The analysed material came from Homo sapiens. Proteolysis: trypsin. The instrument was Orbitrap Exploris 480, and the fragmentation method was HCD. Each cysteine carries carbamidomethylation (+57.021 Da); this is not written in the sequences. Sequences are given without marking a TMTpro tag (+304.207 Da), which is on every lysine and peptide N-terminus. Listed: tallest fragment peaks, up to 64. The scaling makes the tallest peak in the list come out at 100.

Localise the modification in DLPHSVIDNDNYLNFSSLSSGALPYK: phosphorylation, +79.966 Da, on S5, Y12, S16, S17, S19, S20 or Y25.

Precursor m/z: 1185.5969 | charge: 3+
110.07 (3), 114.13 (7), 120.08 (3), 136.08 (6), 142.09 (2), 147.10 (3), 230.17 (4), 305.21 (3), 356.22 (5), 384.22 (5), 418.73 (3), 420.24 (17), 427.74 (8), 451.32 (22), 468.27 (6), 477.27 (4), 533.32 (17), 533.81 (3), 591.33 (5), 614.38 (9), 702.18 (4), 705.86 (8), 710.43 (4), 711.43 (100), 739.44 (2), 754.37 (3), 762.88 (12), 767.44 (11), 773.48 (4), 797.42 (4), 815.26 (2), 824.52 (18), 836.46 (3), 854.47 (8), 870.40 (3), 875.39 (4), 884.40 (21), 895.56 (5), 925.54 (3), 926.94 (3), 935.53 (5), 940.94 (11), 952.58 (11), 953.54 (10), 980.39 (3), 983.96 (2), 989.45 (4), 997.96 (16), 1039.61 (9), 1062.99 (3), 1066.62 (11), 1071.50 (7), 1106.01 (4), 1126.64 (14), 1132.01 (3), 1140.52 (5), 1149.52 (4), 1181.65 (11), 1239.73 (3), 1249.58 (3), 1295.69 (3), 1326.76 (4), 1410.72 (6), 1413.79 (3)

The observation of b12^2+ at 884.40, b13^2+ at 940.94 and b14^2+ at 997.96 is consistent with Y12 and inconsistent with S16. b12^2+ at 884.40, b13^2+ at 940.94 and b14^2+ at 997.96 can be explained by Y12 but not by S17. ion(s): b11^2+ at 762.88, b7 at 1066.62 and b8 at 1181.65 | fits: Y12 | does not fit: S5. The modification is located at Y12, i.e. DLPHSVIDNDNY(ph)LNFSSLSSGALPYK.

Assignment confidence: near certain, 99%
Fragment annotation:
711.43 y3
451.32 y1
884.40 b12^2+
824.52 y4
420.24 b1
533.32 b2
997.96 b14^2+
1126.64 y8
762.88 b11^2+
952.58 y6
767.44 b4
1066.62 b7
1181.65 b8
940.94 b13^2+
953.54 b6
1039.61 y7
614.38 y2
705.86 b10^2+
854.47 b5
427.74 b5^2+
1071.50 b15^2+
1410.72 b10
468.27 b6-H2O^2+
136.08 Imm-Y
895.56 y5
935.53 b6-H2O
591.33 b8^2+
384.22 b4^2+
356.22 y3^2+
989.45 b14-NH3^2+
1106.01 b16-H2O^2+
477.27 b6^2+
875.39 b12-H2O^2+
1149.52 b17-H2O^2+
1326.76 y10
110.07 Imm-H
120.08 Imm-F
1239.73 y9
418.73 b5-H2O^2+
836.46 b5-H2O
305.21 whole tag
1413.79 y11
533.81 b7^2+
1062.99 b15-NH3^2+
754.37 b11-NH3^2+
1249.58 b19-H2O^2+
925.54 a6
1295.69 b9
739.44 a4